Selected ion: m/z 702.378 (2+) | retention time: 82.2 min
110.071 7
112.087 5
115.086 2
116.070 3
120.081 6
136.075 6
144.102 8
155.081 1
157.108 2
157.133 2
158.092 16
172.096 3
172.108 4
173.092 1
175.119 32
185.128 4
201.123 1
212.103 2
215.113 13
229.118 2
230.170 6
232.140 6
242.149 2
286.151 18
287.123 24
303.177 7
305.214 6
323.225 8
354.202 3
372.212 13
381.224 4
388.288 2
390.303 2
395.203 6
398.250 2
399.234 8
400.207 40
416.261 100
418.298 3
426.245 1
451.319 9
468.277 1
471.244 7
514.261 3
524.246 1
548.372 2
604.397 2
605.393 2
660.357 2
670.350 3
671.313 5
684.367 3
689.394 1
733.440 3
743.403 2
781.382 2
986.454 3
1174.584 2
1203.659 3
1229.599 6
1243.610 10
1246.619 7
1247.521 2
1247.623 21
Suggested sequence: (tmtpro)-ISVEFEGYR, near certain, 98%
Mods: a TMTpro tag on the N-terminus
Chemical formula: C58[13C]7H99N13[15N]2O19
Calculated monoisotopic mass: 1402.7417 Da
Explained intensity: 20%
Backbone bonds with an ion: 6 of 8
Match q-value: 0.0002
Neutral mass: 1402.741 Da
Marked peaks:
- 112.087: imm R-NH3
- 120.081: imm F
- 136.075: imm Y
- 157.108: y1-H2O
- 158.092: y1-NH3
- 175.119: y1
- 305.214: whole tag
- 390.303: a1
- 395.203: y3
- 418.298: b1
- 524.246: y4
- 604.397: b3
- 671.313: y5
- 733.440: b4
- 986.454: y8

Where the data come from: This sample is of Mus musculus origin. Recorded for this sample: material: chondrocytes; extract: total protein (unenriched); fraction: 03. For digestion, trypsin was used. Acquisition was done on Orbitrap Fusion Lumos.